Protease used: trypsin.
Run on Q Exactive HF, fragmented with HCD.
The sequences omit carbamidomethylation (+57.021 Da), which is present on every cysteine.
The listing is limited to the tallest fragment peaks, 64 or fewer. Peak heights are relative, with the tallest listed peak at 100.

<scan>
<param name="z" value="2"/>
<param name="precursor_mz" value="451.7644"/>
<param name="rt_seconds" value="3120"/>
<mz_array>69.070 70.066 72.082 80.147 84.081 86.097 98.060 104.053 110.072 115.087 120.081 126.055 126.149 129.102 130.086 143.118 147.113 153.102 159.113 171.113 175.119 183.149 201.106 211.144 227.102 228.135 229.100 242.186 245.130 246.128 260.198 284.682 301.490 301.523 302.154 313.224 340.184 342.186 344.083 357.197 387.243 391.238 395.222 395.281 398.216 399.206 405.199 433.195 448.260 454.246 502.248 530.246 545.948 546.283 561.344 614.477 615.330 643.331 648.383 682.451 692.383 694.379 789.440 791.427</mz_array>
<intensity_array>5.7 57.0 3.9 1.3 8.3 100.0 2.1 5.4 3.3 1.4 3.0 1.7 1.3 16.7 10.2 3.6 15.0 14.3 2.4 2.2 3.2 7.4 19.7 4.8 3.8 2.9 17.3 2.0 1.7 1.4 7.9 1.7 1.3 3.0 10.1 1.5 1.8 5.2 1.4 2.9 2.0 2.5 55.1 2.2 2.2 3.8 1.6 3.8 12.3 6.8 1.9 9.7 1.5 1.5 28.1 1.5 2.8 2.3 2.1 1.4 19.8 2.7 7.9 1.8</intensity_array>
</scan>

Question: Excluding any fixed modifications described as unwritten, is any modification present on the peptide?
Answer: Modifications to report: none.

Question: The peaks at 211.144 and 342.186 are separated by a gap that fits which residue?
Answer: Between the peaks lies a gap of 131.042, matching methionine (M), for which the residue mass is 131.040.

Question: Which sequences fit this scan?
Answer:
1. IPMLGMIK, probability 99%

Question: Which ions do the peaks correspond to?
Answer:
mz,ion
70.07,imm. P
84.08,imm. K-NH3
86.10,imm. L/I
104.05,imm. M
129.10,y1-H2O
130.09,y1-NH3
143.12,internal LG-CO
147.11,y1
171.11,internal LG
183.15,a2
201.11,internal PM-CO
211.14,b2
229.10,internal PM
242.19,y2-H2O
245.13,internal ML
260.20,y2
302.15,internal MLG
342.19,b3
391.24,y3
395.22,y7 2+
399.21,internal PMLG
433.20,internal MLGM
448.26,y4
530.25,internal PMLGM
561.34,y5
643.33,b6
692.38,y6
789.44,y7